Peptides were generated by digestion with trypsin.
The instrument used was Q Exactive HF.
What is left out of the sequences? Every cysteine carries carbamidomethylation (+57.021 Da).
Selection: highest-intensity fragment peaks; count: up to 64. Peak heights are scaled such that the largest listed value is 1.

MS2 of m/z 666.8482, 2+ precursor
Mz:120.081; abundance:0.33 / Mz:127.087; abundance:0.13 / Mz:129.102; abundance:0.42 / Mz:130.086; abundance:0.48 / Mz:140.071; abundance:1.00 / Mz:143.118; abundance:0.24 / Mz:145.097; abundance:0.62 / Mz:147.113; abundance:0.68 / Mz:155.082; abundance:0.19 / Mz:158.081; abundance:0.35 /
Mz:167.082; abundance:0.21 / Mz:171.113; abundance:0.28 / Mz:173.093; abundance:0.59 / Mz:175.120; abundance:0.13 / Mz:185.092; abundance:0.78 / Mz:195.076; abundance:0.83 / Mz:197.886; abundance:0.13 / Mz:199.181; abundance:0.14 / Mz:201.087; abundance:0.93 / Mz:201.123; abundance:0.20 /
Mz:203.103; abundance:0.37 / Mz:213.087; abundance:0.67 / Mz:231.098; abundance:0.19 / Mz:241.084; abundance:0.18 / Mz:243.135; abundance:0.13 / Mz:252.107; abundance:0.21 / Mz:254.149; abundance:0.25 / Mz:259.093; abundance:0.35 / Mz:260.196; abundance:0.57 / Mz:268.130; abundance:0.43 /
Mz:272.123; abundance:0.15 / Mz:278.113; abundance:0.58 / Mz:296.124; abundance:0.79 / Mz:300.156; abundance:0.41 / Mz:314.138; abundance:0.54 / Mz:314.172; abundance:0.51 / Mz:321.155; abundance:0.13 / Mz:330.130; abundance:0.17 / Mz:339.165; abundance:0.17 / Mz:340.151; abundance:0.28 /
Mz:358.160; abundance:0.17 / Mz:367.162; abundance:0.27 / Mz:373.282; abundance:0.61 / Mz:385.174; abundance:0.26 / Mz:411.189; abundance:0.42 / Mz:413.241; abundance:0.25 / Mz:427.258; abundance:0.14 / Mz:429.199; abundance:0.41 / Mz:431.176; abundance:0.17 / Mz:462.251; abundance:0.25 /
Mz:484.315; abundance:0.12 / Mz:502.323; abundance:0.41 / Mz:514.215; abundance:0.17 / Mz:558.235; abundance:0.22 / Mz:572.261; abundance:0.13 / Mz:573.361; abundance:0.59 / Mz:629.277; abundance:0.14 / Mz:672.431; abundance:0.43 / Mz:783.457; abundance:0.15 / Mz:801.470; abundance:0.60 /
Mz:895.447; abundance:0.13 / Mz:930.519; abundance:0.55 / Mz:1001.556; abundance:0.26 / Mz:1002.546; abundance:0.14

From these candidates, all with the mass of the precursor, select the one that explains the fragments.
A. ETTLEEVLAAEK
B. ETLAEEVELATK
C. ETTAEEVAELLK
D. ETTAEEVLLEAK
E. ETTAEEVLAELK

C, i.e. ETTAEEVAELLK.

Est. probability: 0.99
Annotation:
y1-H2O	129.102
y1-NH3	130.086
y1	147.113
a2	203.103
b2-H2O	213.087
b2	231.098
y2	260.196
int(EVA)	300.156
b3-H2O	314.138
int(AEL)	314.172
int(AEE)	330.130
int(EEV-H2O)	340.151
int(EEV)	358.160
y3	373.282
b4-H2O	385.174
int(VAEL)	413.241
int(AELL)	427.258
int(AEEV)	429.199
int(TAEE)	431.176
y4-H2O	484.315
y4	502.323
b5-H2O	514.215
y5	573.361
y6	672.431
y7-H2O	783.457
y7	801.470
y8	930.519
y9	1001.556